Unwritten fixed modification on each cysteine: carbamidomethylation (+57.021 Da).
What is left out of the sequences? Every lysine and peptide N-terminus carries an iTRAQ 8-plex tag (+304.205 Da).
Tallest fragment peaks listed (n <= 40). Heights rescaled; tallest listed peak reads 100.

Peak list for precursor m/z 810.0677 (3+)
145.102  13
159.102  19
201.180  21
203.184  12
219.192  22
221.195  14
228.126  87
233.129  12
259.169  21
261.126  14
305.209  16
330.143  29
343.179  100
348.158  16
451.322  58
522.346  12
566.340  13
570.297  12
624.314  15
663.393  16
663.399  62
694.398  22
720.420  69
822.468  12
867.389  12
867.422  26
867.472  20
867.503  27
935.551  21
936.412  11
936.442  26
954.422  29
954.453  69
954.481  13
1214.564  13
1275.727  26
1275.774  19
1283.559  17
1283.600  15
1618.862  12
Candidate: GFDNESPYSIM(+15.99)FGPDK
Confidence: 99%
Close rivals: none close
Calculated monoisotopic mass: 2427.1878 Da
Error: -2.7 ppm
Intensity explained: 38%
Bonds covered: 8 of 15
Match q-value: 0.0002
Order taken from the database: G1-E5, P7-Y8, S9-M11
Matched peaks: y1 (451.322), y2 (566.340), y3 (663.399), y4 (720.420), y5 (867.503), b5 (867.422), b6 (954.453), b8 (1214.564), b6-H2O (936.442), b9-H2O (1283.600), internal-SPY (348.158)

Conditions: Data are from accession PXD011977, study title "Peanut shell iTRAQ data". The sample was prepared from Arachis hypogaea. The sample: run type: fraction series; material: shell; extract: high-pH reversed-phase peptide fraction; itraq channels: mixed treatment conditions. Proteins were subjected to digestion with trypsin. Spectra from TripleTOF 5600.